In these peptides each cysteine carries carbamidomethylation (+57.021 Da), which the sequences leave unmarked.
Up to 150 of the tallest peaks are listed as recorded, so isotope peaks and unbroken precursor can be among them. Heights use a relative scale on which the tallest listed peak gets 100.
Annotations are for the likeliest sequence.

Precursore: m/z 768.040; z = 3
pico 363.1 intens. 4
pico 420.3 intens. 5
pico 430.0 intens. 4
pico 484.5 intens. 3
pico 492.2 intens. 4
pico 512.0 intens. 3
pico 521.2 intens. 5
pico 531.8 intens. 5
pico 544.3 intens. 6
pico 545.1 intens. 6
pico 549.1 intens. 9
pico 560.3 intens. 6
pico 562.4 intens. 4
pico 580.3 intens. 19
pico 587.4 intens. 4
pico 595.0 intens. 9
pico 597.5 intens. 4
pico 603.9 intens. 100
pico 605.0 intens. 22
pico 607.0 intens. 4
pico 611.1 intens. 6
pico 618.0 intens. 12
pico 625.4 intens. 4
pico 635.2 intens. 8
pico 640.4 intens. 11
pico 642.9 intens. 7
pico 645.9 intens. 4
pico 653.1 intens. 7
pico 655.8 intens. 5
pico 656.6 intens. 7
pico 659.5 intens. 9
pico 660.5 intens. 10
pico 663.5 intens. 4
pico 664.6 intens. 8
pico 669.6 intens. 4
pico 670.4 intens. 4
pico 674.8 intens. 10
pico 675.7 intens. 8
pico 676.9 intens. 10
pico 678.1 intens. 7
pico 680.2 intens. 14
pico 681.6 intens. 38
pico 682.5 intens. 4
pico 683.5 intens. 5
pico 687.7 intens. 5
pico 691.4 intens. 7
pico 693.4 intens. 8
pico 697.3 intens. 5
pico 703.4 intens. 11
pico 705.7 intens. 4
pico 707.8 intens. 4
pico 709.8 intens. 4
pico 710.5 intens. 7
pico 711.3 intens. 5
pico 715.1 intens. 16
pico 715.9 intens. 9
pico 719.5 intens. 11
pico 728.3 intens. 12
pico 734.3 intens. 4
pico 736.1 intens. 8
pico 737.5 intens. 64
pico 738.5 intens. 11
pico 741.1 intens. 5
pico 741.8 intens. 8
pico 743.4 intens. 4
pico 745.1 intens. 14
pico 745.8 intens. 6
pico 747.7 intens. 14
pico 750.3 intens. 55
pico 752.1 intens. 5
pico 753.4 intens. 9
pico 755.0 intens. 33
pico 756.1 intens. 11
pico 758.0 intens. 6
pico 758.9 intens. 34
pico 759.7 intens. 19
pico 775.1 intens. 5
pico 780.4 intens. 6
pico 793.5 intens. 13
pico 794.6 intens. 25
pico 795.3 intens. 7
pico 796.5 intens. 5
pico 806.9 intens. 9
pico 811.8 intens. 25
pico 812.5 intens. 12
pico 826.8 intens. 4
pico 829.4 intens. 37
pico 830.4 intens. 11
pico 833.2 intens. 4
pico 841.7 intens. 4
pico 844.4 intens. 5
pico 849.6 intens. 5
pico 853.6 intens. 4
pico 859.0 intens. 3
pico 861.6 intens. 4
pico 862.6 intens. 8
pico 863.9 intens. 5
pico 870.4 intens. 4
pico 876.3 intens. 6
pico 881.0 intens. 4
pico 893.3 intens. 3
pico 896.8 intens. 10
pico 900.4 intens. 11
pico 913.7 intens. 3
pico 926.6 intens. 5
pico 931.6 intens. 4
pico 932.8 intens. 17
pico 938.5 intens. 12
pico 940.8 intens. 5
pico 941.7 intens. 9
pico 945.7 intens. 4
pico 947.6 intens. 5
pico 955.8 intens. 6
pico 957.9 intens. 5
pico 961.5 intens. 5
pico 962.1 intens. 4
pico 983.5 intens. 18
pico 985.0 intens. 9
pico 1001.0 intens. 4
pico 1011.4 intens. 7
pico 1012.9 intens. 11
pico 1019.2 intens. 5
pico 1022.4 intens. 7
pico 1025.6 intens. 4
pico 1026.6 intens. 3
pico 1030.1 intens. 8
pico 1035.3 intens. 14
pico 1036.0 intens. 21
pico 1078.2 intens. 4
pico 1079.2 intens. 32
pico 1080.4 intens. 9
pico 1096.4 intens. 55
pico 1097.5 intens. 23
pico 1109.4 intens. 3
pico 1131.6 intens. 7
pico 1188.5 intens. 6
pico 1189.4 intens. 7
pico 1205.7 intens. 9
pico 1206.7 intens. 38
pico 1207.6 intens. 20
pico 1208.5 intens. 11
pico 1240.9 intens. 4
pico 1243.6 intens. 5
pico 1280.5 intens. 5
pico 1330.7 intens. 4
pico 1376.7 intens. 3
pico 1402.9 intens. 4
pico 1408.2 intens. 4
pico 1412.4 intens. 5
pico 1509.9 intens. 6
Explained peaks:
420.3  y4
580.3  y5
681.6  y6
1206.7  y11
603.9  y11++
660.5  y12++
737.5  y14++
587.4  b5
829.4  b7
926.6  b8
983.5  b9
1096.4  b10
549.1  b10++
755.0  b14++
811.8  b15++
1035.3  b19++
595.0  y11-H2O++
812.5  b7-NH3
794.6  y7 or y15++
682.5  y6 isotope
830.4  b7 isotope
1097.5  b10 isotope
1207.6  y11 isotope
Top hit: LLCEAQNPGLPSEVITCGESK (confident)
Elemental formula: C96H160N26O35S2 | Calculated monoisotopic mass: 2301.0981 Da | Share of listed intensity explained: 37% | Bond coverage: 10 of 20 | Precursor neutral mass: 2301.098 Da

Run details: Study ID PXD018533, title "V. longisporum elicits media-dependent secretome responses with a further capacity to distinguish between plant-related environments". Species: Verticillium longisporum. Recorded for this sample: strain: Vl43; material: culture supernatant (exoproteome); medium: simulated xylem medium; time: 4 days in test medium after 4 days pre-culture. The protease here was trypsin. For these measurements the instrument was LTQ Orbitrap Velos and fragmentation was done by CID. Fragment m/z values are accurate only to about 0.5.